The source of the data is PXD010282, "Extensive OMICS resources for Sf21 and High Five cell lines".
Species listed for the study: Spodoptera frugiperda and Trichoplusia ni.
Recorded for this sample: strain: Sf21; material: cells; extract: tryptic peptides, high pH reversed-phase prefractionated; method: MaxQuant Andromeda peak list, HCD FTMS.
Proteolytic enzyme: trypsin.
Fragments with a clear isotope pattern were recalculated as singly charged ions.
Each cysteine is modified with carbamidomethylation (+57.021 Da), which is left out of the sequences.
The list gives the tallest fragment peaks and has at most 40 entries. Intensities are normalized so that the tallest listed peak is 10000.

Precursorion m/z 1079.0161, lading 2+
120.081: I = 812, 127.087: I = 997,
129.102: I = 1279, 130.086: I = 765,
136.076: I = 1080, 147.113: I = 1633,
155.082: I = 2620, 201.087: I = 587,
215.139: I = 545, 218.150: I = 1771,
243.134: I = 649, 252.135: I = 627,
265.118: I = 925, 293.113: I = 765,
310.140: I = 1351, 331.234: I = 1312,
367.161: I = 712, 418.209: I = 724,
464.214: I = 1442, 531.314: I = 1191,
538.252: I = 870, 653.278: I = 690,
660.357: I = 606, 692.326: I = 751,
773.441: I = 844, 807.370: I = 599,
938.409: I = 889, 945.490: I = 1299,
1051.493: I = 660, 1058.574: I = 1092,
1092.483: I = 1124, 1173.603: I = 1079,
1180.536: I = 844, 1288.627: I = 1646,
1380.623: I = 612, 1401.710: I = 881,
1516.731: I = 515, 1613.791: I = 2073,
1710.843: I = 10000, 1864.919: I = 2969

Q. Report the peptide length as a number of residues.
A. The peptide is 20 residues long.

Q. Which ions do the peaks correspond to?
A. 127.087 is internal-PG-CO, 129.102 is y1-H2O, 130.086 is y1-NH3, 136.076 is immonium Y, 147.113 is y1, 155.082 is internal-PG, 201.087 is internal-EA, 215.139 is internal-IE-CO, 218.150 is y2, 243.134 is internal-IE, 252.135 is internal-PGP, 265.118 is a2, 293.113 is b2, 310.140 is internal-PPD, 331.234 is y3, 367.161 is internal-GPPD, 464.214 is internal-PGPPD, 531.314 is y5, 538.252 is internal-PPDID, 653.278 is internal-PPDIDD, 660.357 is y6, 773.441 is y7, 945.490 is y9, 1058.574 is y10, 1173.603 is y11, 1288.627 is y12, 1401.710 is y13, 1516.731 is y14, 1613.791 is y15, 1710.843 is y16, 1864.919 is y18

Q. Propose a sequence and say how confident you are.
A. YEPGPPDIDDLGDIEAELAK
Assignment confidence: 0.99